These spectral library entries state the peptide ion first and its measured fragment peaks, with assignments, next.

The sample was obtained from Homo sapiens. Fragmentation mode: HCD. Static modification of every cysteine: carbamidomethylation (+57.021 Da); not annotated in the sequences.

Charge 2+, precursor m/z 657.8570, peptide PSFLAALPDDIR
157.097:13 [a2] 167.081:18 [b2-H2O] 175.118:16 [y1]
185.092:25 [b2] 221.128:6 233.165:9 [internal FL-CO]
261.159:5 [internal FL] 263.105:9 272.158:5
274.187:6 288.202:71 [y2] 314.149:45 [b3-H2O]
332.160:48 [b3] 403.233:14 [y3] 417.249:20 [a4]
445.244:20 [b4] 488.285:10 [a5] 498.269:8 [b5-H2O]
516.278:14 [b5] 532.283:11 559.325:6 [a6]
569.307:8 [b6-H2O] 587.317:20 [b6] 598.277:6 [y5-NH3]
615.308:64 [y5] 645.367:10 700.403:6 [b7]
713.381:6 728.392:35 [y6] 730.409:9
774.408:11 799.428:70 [y7] 845.446:19
870.465:100 [y8] 883.487:6 973.507:11
983.549:37 [y9] 999.467:7 1130.616:21 [y10]
1217.649:21 [y11]
Confidence in the match: 0.99

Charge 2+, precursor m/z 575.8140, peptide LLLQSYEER
131.119:7 175.120:8 [y1] 199.182:100 [a2]
225.125:6 227.177:92 [b2] 242.151:30 [internal LQ]
295.240:5 304.163:19 [y2] 329.184:2 [internal LQS]
340.262:12 [b3] 355.237:4 [internal LLQ] 357.290:2
383.233:1 397.180:1 [y6-H2O 2+] 433.206:10 [y3]
462.731:2 [y7 2+] 468.323:3 [b4] 596.271:19 [y4]
665.294:4 [y5-H2O] 683.304:92 [y5] 756.102:1
793.347:9 [y6-H2O] 794.337:19 [y6-NH3] 811.362:64 [y6]
889.411:5 906.431:2 [y7-H2O] 924.448:97 [y7]
933.774:1 1022.658:1 1037.522:8
Confidence in the match: 0.99

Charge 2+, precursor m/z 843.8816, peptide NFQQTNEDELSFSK
120.081:57 [imm F] 129.103:13 [y1-H2O] 147.113:28 [y1]
175.119:21 201.123:12 [internal LS] 217.098:13
234.124:100 [a2] 234.146:47 [y2] 240.097:10
257.124:39 [internal QQ] 262.118:38 [b2] 276.134:20 [internal FQ]
279.098:22 299.099:11 381.214:37 [y3]
390.176:44 [b3] 399.151:25 468.247:68 [y4]
497.284:11 518.243:11 [b4] 581.329:32 [y5]
584.250:10 704.325:46 [y12-H2O 2+] 710.370:29 [y6]
735.352:10 825.395:59 [y7] 931.462:30
954.445:36 [y8] 1068.483:63 [y9] 1167.511:71
1169.526:94 [y10] 1170.544:55 1171.564:24
1262.567:13 1279.579:23 [y11-H2O] 1280.556:48 [y11-NH3]
1297.599:52 [y11] 1408.622:33 [y12-NH3] 1409.645:10
1425.647:11 [y12]
Confidence in the match: 0.99

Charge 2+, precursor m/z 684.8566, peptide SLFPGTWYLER
103.055:3 120.082:100 [imm F] 127.087:3 [internal PG-CO]
130.066:2 136.077:4 [imm Y] 155.082:13 [internal PG]
159.093:4 [imm W] 173.129:69 [a2] 175.120:16 [y1]
201.124:61 [b2] 217.135:6 [internal FP-CO] 238.120:3 [internal PGT-H2O]
245.130:3 [internal FP] 256.130:10 [internal PGT] 275.176:3
303.172:9 304.163:5 [y2] 331.222:3
348.194:5 [b3] 414.216:2 417.248:7 [y3]
425.219:4 [y6-H2O 2+] 442.212:2 [internal PGTW] 453.730:3 [y7-H2O 2+]
502.256:22 [y8-H2O 2+] 511.262:47 [y8 2+] 575.791:3 [y9-H2O 2+]
576.291:3 [y9-H2O 2+ M+1] 580.312:17 [y4] 584.796:13 [y9 2+]
585.297:14 [y9 2+ M+1] 766.392:16 [y5] 867.440:11 [y6]
906.452:3 [y7-H2O] 924.462:26 [y7] 1003.506:3 [y8-H2O]
1004.501:3 1021.515:80 [y8] 1168.583:6 [y9]
1169.588:6 [y9 M+1]
Confidence in the match: 0.99